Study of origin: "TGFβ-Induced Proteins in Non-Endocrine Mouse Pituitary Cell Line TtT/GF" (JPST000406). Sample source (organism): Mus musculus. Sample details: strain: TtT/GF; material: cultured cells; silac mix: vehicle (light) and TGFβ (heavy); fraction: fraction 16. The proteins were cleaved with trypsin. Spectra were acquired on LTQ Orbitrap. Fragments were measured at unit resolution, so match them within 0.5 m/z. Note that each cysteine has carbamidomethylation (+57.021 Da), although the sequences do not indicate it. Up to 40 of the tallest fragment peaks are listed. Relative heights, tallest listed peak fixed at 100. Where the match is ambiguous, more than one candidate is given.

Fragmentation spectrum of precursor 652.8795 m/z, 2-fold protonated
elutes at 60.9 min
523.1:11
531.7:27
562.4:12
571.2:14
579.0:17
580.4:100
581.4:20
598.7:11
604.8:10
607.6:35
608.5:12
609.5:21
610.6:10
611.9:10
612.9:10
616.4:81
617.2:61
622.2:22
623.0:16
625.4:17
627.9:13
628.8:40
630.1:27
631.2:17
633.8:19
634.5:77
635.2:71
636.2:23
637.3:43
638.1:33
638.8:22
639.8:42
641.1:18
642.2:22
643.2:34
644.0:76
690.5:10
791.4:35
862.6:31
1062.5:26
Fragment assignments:
p-H2O(2+) 644.0
y7 791.4
y8 862.6
y10(2+) 531.7
y10 1062.5
y5-H2O 571.2
y6 690.5
Putative peptide: LESIATTLVSHK[Label:13C(6)]
Assignment confidence: tentative
Measured neutral mass: 1303.744 Da